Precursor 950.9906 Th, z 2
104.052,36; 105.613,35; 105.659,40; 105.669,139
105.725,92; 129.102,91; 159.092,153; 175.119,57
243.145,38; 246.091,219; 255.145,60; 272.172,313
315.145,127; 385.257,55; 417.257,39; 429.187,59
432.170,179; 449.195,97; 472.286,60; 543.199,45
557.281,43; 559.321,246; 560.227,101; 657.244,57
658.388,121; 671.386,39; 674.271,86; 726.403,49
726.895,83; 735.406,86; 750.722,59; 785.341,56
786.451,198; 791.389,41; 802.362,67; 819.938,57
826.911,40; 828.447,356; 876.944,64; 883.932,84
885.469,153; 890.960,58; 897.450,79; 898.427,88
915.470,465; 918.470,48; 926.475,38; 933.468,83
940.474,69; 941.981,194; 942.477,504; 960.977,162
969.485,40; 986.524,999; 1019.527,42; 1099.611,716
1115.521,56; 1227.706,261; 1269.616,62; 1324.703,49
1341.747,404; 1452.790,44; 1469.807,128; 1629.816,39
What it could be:
  MNWQNKIAEQVSSIPR (confidence 99%)
Mods: none; Intensity explained: 76%
What each peak is: 986.524: y9, 1099.611: y10, 942.477: parent-NH3++, 1341.747: y12, 828.447: y14++, 272.172: y2, 1227.706: y11, 559.321: y5, 246.091: b2, 786.451: y7, 941.981: parent-H2O++, 432.170: b3, 159.092: immonium W, 885.469: y15++, 1469.807: y13, 315.145: int. WQ, 658.388: y6, 560.227: b4, 898.427: b7-NH3, 735.406: y13++, 674.271: b5, 726.895: y13-NH3++, 802.362: b6, 255.145: y2-NH3, 472.286: y4, 429.187: int. NWQ, 175.119: y1, 819.938: y14-NH3++, 657.244: b5-NH3, 1115.521: b9, 785.341: b6-NH3, 385.257: y3, 726.403: y13-H2O++, 543.199: b4-NH3, 1452.790: y13-NH3, 557.281: int. WQNK, 1629.816: b14, 243.145: int. NK, 104.052: immonium M

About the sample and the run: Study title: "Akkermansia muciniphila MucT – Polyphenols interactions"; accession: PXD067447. Species of origin: Akkermansia muciniphila ATCC BAA-835. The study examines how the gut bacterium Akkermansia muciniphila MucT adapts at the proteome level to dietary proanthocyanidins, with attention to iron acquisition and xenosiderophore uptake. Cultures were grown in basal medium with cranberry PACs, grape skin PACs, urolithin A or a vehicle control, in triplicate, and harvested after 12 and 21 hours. Experimental condition: strain: MucT (ATCC BAA-835); material: cells; medium: basal medium; treatment: vehicle control; time: 12 h. Digestion was done with trypsin. For these measurements the instrument was Orbitrap Exploris 480 and fragmentation was done by HCD.